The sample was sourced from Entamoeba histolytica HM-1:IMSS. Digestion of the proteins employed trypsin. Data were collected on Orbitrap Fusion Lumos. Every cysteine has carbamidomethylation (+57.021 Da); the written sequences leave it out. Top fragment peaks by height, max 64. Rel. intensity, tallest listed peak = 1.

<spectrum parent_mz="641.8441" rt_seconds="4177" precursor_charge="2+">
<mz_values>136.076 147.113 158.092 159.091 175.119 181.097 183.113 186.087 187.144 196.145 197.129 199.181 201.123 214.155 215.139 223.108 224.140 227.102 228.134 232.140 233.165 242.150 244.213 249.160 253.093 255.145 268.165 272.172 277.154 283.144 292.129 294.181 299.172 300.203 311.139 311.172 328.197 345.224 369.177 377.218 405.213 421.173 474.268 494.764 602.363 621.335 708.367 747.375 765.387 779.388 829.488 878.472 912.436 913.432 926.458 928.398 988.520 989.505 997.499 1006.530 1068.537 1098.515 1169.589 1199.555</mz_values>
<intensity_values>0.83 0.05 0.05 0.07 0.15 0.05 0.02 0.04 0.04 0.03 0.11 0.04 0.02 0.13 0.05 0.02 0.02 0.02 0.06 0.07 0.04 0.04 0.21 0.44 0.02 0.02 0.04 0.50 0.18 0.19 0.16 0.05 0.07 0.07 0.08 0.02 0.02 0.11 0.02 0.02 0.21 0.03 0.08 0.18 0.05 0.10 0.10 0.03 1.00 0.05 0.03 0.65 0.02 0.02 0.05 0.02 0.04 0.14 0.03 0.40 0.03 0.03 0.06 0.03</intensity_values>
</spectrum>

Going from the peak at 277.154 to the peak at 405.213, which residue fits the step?
Spacing 128.059 -> glutamine (Q), residue mass 128.059.

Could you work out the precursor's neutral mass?
The calculation (m/z − 1.00728) × 2 returns 1281.674 Da.

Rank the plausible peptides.
LYQIGSFELGR (prob. 99%)

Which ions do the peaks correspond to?
imm(Y) = 136.076; y1-NH3 = 158.092; y1 = 175.119; int. QI-CO = 214.155; y2 = 232.140; int. QI = 242.150; a2 = 249.160; b2 = 277.154; int. YQ = 292.129; int. QIG = 299.172; y5++ = 311.172; y3-NH3 = 328.197; y3 = 345.224; a3 = 377.218; b3 = 405.213; int. GSFE = 421.173; y4 = 474.268; y9-H2O++ = 494.764; y5 = 621.335; y6 = 708.367; y7-H2O = 747.375; y7 = 765.387; y8 = 878.472; y9-H2O = 988.520; y9-NH3 = 989.505; y9 = 1006.530; y10 = 1169.589
Apparently also in the isolation window: LTAAFGGLEEFK [z=2] - y1 = 147.113; b2 = 215.139; y2 = 294.181; y7 = 779.388; y8 = 926.458; y9 = 997.499; y10 = 1068.537